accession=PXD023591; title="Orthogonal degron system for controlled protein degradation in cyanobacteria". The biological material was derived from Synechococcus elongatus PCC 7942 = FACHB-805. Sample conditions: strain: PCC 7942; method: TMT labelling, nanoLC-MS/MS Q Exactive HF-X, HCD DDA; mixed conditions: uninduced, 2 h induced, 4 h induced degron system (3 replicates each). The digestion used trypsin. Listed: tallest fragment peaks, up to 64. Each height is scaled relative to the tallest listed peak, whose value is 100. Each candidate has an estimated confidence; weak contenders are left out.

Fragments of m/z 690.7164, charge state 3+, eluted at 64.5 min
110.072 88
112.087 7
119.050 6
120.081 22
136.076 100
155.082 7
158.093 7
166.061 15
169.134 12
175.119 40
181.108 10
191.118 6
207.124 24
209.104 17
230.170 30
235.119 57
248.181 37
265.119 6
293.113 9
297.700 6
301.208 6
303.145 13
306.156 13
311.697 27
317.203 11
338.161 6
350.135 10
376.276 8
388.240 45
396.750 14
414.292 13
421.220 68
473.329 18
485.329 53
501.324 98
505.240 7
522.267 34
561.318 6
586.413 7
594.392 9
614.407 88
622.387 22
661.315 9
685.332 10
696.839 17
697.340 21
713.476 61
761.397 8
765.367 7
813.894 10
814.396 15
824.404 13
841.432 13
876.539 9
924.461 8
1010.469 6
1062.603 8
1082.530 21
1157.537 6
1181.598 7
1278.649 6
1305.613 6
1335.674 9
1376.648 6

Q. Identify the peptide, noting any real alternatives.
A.
#1 (tmt)-AIAHLGPVGTYAEMAALR (confidence 0.99)

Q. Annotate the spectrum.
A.
110.072 imm. H
112.087 imm. R-NH3
136.076 imm. Y
158.093 y1-NH3
175.119 y1
230.170 tag ion
301.208 b1
311.697 b4²⁺
396.750 b6²⁺
414.292 b2
485.329 b3
561.318 y5
594.392 a4
622.387 b4
761.397 y7
924.461 y8
1082.530 y10
1181.598 y11
1278.649 y12
1335.674 y13
Probably co-isolated: (tmt)-SAIIVYEGAPHAFFADYRPSYR, 4+, precursor 690.61. Ions: b2 388.240, b3 501.324, y4 522.267, b4 614.407, b5 713.476, y6 841.432, b6 876.539, b8 1062.603